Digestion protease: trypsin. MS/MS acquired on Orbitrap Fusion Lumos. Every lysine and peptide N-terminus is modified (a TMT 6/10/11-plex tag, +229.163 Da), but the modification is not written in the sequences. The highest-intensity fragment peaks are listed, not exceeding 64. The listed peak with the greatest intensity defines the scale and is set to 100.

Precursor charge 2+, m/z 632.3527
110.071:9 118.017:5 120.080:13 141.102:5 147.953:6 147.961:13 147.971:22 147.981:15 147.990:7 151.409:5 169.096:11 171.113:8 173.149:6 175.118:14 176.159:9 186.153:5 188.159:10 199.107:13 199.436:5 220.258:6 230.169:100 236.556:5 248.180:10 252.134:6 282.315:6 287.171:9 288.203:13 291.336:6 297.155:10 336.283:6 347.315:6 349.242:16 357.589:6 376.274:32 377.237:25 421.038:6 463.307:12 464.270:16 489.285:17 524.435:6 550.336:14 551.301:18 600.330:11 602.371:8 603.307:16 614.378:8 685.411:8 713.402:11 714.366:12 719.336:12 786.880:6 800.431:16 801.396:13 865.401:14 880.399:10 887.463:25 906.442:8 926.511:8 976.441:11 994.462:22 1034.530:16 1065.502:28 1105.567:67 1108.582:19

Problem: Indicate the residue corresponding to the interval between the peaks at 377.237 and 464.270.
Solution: The residue mass of serine (S) is 87.032, which matches the gap of 87.033.

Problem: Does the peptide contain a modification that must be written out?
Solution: Nope.

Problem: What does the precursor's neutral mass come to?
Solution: It is 1262.691 Da, since (m/z − 1.00728) × 2 gives that value.

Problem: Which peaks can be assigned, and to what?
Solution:
376.274	y1
463.307	y2
550.336	y3
713.402	y4
800.431	y5
887.463	y6
377.237	b1
464.270	b2
551.301	b3
714.366	b4
801.396	b5
349.242	a1
120.080	imm. F
230.169	tag ion

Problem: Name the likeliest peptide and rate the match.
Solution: FSSYSSK
Reliability: confident, 99%
Competing matches: none